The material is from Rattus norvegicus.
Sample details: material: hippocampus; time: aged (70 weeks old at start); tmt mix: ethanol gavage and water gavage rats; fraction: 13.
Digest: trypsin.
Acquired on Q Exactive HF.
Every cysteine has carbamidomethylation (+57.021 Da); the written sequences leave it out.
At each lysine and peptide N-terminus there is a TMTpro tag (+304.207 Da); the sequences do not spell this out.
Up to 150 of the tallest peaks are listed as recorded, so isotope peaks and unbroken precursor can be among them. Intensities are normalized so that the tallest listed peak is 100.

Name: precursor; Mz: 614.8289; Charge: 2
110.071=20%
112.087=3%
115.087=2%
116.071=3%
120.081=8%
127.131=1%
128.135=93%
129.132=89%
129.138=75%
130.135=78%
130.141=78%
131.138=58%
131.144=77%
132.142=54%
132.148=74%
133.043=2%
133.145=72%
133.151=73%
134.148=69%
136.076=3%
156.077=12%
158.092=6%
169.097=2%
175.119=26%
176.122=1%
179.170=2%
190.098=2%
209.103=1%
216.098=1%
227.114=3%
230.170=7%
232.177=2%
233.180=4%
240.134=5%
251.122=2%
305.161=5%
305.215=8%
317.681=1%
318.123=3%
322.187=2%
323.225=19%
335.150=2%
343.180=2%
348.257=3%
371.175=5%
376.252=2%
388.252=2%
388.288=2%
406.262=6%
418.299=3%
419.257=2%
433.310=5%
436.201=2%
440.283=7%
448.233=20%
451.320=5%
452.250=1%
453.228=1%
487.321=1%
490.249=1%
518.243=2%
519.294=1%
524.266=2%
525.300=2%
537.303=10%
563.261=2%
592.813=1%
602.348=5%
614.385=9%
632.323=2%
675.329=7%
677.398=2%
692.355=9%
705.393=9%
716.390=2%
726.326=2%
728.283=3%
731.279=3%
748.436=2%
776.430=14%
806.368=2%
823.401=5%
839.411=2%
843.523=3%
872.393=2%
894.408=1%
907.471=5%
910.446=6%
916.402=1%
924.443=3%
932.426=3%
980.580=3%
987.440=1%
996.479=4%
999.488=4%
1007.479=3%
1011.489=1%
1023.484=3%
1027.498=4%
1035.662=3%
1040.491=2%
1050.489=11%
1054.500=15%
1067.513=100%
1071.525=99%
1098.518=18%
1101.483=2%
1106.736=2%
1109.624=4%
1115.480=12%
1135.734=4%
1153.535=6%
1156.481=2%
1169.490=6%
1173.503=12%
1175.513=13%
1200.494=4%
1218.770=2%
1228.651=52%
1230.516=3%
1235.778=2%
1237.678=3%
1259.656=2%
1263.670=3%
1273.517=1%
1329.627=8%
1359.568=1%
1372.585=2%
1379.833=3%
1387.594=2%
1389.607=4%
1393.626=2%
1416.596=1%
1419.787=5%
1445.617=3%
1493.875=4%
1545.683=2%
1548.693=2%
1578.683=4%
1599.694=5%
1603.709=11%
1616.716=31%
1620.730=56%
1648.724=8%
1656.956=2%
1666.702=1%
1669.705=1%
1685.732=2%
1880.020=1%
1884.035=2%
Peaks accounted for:
175.119 y1 +R
322.187 y2 +F
453.228 y3 +M
524.266 y4 +A
692.355 y6 +PA
823.401 y7 +M
406.262 b1 +T
537.303 b2 +M
705.393 b4 +PA
776.430 b5 +A
907.471 b6 +M
158.092 y1-NH3
305.161 y2-NH3
436.201 y3-NH3
675.329 y6-NH3
806.368 y7-NH3
519.294 b2-H2O
677.398 a4
748.436 a5
1228.651 parent
112.087 Imm-R-NH3
120.081 Imm-F
305.215 cleaved tag
127.131 tag reporter
128.135 tag reporter
129.132 tag reporter
129.138 tag reporter
130.135 tag reporter
130.141 tag reporter
131.138 tag reporter
131.144 tag reporter
132.142 tag reporter
132.148 tag reporter
133.145 tag reporter
133.151 tag reporter
134.148 tag reporter
176.122 y1 isotope
Assignment: TMPAAMFR [fairly confident]
Chemical formula: C48[13C]7H90N12[15N]2O13S2
Explained intensity: 60%
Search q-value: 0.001
Protein's organism: Rattus norvegicus
Observed mass: 1227.643 Da